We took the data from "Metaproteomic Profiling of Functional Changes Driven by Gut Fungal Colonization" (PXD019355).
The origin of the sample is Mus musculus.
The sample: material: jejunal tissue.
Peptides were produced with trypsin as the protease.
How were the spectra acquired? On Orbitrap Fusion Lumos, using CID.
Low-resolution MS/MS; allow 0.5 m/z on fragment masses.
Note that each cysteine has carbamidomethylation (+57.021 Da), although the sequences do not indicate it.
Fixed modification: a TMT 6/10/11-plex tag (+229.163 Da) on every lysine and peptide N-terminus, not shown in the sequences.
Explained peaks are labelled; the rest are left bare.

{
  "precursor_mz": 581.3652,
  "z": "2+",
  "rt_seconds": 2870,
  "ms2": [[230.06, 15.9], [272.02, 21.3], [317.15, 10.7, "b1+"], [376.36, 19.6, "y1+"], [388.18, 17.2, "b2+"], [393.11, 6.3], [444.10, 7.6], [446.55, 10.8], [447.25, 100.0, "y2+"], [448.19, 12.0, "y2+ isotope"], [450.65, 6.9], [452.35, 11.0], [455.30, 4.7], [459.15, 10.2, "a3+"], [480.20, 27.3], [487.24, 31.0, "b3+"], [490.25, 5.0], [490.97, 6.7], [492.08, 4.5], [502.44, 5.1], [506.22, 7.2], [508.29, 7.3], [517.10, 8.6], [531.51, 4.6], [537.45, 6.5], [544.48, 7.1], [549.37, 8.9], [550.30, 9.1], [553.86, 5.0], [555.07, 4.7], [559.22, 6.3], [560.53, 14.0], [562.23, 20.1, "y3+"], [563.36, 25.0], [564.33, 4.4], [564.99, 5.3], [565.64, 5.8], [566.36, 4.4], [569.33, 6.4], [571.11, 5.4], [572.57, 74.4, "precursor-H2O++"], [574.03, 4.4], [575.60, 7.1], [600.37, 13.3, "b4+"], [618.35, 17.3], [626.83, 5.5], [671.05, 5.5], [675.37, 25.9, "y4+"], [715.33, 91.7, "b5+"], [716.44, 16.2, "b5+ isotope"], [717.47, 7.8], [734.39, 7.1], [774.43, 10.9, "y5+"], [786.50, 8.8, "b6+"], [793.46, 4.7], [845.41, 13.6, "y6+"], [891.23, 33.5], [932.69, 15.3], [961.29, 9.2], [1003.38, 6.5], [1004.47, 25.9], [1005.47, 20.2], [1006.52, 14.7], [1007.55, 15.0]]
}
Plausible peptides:
1. SAVIDAK - 99%
Formula: C46[13C]8H94N10[15N]2O15 | Error: -1.1 ppm | Share of listed intensity explained: 50% | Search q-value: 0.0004 | From protein: Delta-1-pyrroline-5-carboxylate dehydrogenase, mitochondrial (Aldh4a1, Q8CHT0) | Position in protein: 388-394 | Precursor neutral mass: 1160.716 Da | Specificity: one end was not made by the enzyme